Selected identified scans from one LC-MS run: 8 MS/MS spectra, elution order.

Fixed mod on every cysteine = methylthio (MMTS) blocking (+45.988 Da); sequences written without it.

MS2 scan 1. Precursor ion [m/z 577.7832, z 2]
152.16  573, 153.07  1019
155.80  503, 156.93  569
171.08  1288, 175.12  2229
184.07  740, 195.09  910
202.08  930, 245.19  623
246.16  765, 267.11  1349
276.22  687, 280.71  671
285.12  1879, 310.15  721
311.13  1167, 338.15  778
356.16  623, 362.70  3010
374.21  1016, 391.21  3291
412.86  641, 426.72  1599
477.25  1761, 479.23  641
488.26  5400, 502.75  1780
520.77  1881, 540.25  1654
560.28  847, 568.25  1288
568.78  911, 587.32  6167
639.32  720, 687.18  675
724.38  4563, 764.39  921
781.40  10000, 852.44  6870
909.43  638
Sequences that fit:
1. GGSTAGHVNQAR | 99%
Measured neutral mass: 1153.552 Da
Termini: one end was not made by the enzyme
Assigned peaks: 175.12 (y1), 184.07 (b3-18), 195.09 (internal GH), 202.08 (b3), 246.16 (y2), 285.12 (b4-18), 356.16 (b5-18), 362.70 (y6^2), 374.21 (y3), 391.21 (y7^2), 426.72 (y8^2), 477.25 (y9^2), 479.23 (internal HVNQ), 488.26 (y4), 520.77 (y10^2), 540.25 (a7), 568.25 (b7), 568.78 (precursor-18^2), 587.32 (y5), 724.38 (y6), 781.40 (y7), 852.44 (y8)

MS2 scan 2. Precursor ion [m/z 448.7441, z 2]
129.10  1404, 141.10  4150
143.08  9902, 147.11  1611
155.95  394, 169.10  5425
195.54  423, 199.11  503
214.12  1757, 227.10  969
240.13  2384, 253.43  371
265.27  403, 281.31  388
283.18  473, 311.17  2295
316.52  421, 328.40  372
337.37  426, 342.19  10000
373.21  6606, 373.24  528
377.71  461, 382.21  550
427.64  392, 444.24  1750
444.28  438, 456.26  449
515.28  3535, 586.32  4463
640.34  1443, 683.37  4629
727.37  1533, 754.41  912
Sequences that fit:
1. AAAPAAAPEK | 99%
Measured neutral mass: 895.474 Da
Termini: one end was not made by the enzyme
Assigned peaks: 129.10 (y1-18), 141.10 (internal AP-28), 143.08 (b2), 147.11 (y1), 169.10 (internal AP), 199.11 (internal PE-28), 214.12 (b3), 227.10 (internal PE), 240.13 (internal AAP), 283.18 (a4), 311.17 (b4), 342.19 (y7^2), 373.21 (y3), 377.71 (y8^2), 382.21 (b5), 444.24 (y4), 515.28 (y5), 586.32 (y6), 683.37 (y7), 754.41 (y8)

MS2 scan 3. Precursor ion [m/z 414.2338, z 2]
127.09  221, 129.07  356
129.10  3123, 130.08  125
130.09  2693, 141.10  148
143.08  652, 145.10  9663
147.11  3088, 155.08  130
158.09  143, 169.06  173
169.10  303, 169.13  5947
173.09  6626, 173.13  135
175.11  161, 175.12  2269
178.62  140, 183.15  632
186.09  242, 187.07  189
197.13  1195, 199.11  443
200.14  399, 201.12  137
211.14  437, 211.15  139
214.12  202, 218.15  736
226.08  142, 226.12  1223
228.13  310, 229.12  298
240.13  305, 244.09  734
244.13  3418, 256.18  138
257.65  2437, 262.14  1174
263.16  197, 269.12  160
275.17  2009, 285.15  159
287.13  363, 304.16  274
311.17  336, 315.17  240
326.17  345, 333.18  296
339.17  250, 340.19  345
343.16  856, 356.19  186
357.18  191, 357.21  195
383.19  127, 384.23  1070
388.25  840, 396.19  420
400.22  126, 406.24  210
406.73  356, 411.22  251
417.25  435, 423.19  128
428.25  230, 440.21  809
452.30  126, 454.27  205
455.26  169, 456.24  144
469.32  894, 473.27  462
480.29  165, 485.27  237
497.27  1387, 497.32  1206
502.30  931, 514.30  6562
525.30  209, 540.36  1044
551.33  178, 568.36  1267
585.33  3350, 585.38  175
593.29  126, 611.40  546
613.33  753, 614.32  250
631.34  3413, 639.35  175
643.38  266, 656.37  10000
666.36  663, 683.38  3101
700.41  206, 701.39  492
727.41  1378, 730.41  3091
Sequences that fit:
1. PVENIGAK | 99%
Measured neutral mass: 826.453 Da
Termini: one end was not made by the enzyme
Assigned peaks: 129.10 (y1-18), 130.09 (y1-17), 147.11 (y1), 169.13 (a2), 197.13 (b2), 200.14 (y2-18), 201.12 (y2-17), 218.15 (y2), 275.17 (y3), 285.15 (internal NIG), 326.17 (b3), 339.17 (internal ENI-18), 343.16 (internal VEN), 356.19 (internal NIGA), 357.18 (internal ENI), 388.25 (y4), 423.19 (b4-17), 440.21 (b4), 456.24 (internal VENI), 485.27 (y5-17), 502.30 (y5), 593.29 (b6-17), 613.33 (y6-18), 631.34 (y6), 730.41 (y7)

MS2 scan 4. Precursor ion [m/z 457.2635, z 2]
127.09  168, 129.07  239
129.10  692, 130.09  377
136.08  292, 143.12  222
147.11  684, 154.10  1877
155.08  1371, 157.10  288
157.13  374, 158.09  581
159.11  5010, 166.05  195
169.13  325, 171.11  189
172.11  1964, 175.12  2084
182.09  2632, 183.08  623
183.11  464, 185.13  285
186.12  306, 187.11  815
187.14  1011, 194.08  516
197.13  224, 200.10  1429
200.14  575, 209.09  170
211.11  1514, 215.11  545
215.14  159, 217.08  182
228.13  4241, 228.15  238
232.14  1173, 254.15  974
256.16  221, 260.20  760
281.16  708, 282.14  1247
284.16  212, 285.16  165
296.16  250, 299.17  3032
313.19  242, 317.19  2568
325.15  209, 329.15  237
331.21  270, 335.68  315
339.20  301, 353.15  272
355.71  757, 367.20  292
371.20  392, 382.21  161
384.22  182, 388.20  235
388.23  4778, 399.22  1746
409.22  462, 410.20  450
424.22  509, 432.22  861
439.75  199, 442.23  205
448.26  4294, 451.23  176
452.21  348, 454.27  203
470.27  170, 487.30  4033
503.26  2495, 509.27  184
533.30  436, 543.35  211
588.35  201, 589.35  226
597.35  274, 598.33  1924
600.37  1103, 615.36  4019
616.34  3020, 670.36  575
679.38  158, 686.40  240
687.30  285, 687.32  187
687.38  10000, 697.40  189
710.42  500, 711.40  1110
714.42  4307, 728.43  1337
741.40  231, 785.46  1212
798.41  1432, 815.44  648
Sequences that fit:
1. QAVQVGVGR | 99%
Measured neutral mass: 912.512 Da
Termini: one end was not made by the enzyme
Assigned peaks: 129.10 (internal VG-28), 143.12 (internal AV-28), 157.10 (internal VG), 158.09 (y1-17), 171.11 (internal AV), 172.11 (a2), 175.12 (y1), 182.09 (b2-18), 183.08 (b2-17), 200.10 (b2), 200.14 (internal VQ-28), 215.11 (y2-17), 228.13 (internal VQ), 232.14 (y2), 256.16 (internal VGV), 281.16 (b3-18), 282.14 (b3-17), 285.16 (internal QVG), 299.17 (b3), 313.19 (internal VGVG), 331.21 (y3), 384.22 (internal VQVG), 388.23 (y4), 409.22 (b4-18), 410.20 (b4-17), 448.26 (precursor-18^2), 470.27 (y5-17), 487.30 (y5), 509.27 (b5-17), 598.33 (y6-17), 615.36 (y6), 697.40 (y7-17), 714.42 (y7), 785.46 (y8)

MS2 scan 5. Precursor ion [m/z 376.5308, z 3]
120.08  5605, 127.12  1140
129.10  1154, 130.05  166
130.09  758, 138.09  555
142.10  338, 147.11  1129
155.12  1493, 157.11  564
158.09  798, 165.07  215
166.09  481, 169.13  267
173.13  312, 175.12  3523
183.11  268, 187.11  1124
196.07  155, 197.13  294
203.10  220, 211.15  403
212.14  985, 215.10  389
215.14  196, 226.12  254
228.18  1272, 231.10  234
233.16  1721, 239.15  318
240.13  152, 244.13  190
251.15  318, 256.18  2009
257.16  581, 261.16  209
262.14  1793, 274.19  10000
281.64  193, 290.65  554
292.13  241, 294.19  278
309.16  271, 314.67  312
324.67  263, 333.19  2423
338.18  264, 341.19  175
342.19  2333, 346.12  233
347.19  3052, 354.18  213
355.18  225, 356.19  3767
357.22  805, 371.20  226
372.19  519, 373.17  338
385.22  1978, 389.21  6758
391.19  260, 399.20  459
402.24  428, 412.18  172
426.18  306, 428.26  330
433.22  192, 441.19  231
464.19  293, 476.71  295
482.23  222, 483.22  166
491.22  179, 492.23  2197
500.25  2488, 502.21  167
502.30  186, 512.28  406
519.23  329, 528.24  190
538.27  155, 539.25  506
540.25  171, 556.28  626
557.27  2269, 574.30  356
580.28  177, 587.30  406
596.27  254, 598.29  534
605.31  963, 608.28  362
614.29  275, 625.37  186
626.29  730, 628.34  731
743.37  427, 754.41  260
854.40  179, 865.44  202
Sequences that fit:
1. RVEDGS(-h2o)LDVR | 90%
Measured neutral mass: 1126.571 Da
Assigned peaks: 120.08 (b2-17^2), 155.12 (internal S(-h2o)L-28), 157.11 (y1-18), 158.09 (y1-17), 175.12 (y1), 183.11 (internal S(-h2o)L), 187.11 (internal DV-28), 215.10 (internal DV), 228.18 (a2), 239.15 (b2-17), 240.13 (internal GS(-h2o)L), 256.18 (b2), 257.16 (y2-17), 274.19 (y2), 314.67 (y6^2), 357.22 (a3), 371.20 (y3-18), 372.19 (y7^2), 385.22 (b3), 389.21 (y3), 482.23 (b4-18), 483.22 (b4-17), 500.25 (b4), 502.30 (y4), 539.25 (b5-18), 557.27 (b5), 598.29 (a6), 608.28 (b6-18), 626.29 (b6), 628.34 (y6), 743.37 (y7), 854.40 (b8)

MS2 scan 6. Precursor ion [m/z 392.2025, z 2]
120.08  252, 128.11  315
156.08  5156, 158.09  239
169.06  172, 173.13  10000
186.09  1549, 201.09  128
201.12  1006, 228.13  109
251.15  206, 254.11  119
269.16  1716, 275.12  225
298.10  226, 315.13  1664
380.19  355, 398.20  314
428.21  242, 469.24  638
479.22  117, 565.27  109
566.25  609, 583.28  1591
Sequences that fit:
1. SLNAEIH | 99%
Measured neutral mass: 782.390 Da
Termini: one end was not made by the enzyme
Assigned peaks: 156.08 (y1), 158.09 (internal NA-28), 173.13 (a2), 186.09 (internal NA), 201.09 (internal AE), 201.12 (b2), 228.13 (internal LN), 251.15 (y2-18), 269.16 (y2), 315.13 (internal NAE), 380.19 (y3-18), 398.20 (y3), 428.21 (internal LNAE), 469.24 (y4), 565.27 (y5-18), 566.25 (y5-17), 583.28 (y5)

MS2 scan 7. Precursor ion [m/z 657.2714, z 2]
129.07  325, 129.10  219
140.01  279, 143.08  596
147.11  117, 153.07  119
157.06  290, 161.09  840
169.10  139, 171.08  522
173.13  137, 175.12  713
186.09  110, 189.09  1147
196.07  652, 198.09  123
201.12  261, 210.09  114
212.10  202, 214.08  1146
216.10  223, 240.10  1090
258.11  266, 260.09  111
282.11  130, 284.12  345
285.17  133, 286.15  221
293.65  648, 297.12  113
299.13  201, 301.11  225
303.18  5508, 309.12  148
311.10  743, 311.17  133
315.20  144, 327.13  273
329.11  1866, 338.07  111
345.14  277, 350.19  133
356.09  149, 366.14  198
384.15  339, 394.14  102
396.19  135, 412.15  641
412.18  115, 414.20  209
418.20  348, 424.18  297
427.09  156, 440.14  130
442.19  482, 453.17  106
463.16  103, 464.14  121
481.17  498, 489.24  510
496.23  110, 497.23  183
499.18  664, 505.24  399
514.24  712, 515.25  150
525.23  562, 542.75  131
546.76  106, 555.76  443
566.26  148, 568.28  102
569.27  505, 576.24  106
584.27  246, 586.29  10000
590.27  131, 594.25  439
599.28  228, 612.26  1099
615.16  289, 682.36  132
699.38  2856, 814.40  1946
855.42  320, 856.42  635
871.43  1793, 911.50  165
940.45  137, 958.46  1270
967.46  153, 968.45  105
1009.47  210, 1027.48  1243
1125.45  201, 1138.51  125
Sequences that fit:
1. STS(ph)SGDLPADQR | 99%
Measured neutral mass: 1312.528 Da
Assigned peaks: 161.09 (a2), 169.10 (internal PA), 171.08 (b2-18), 175.12 (y1), 189.09 (b2), 258.11 (b3-98), 260.09 (internal SGD), 284.12 (internal PAD), 285.17 (y2-18), 286.15 (y2-17), 303.18 (y2), 338.07 (b3-18), 345.14 (b4-98), 350.19 (y6^2), 356.09 (b3), 412.18 (internal PADQ), 418.20 (y3), 427.09 (internal S(ph)SGD), 489.24 (y4), 514.24 (y10-98^2), 568.28 (y5-18), 569.27 (y5-17), 586.29 (y5), 615.16 (b6), 682.36 (y6-17), 699.38 (y6), 814.40 (y7), 871.43 (y8), 940.45 (y9-18), 958.46 (y9), 1027.48 (y10-98), 1125.45 (y10)

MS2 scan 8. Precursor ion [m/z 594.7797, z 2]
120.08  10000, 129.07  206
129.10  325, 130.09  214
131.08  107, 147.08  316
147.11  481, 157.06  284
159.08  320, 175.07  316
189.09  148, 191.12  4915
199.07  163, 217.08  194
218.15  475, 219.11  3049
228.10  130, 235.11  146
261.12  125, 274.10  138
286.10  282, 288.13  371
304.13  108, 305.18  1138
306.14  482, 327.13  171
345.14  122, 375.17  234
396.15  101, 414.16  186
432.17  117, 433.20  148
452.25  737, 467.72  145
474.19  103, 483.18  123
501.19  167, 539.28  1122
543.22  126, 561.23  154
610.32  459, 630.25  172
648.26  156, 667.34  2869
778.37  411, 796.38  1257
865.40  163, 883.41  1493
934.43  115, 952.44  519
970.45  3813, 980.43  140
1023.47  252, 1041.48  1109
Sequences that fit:
1. FASSEGASFSAK | 99%
Measured neutral mass: 1187.545 Da
Termini: one end was not made by the enzyme
Assigned peaks: 120.08 (imm F), 129.07 (internal GA), 129.10 (y1-18), 130.09 (y1-17), 131.08 (internal AS-28), 147.08 (internal SS-28), 147.11 (y1), 157.06 (internal SS-18), 159.08 (internal AS), 175.07 (internal SS), 189.09 (internal SE-28), 191.12 (a2), 199.07 (internal SE-18), 217.08 (internal SE), 218.15 (y2), 219.11 (b2), 235.11 (internal SF), 274.10 (internal SEG), 288.13 (b3-18), 305.18 (y3), 306.14 (b3), 345.14 (internal SEGA), 375.17 (b4-18), 433.20 (y9-18^2), 452.25 (y4), 539.28 (y5), 561.23 (b6-18), 610.32 (y6), 667.34 (y7), 778.37 (y8-18), 796.38 (y8), 865.40 (y9-18), 883.41 (y9), 952.44 (y10-18), 970.45 (y10), 1023.47 (y11-18), 1041.48 (y11)

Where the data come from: The biological material was derived from Marchantia polymorpha. Digestion of the proteins employed trypsin. Note that the data were acquired on Orbitrap Exploris 480 with HCD fragmentation.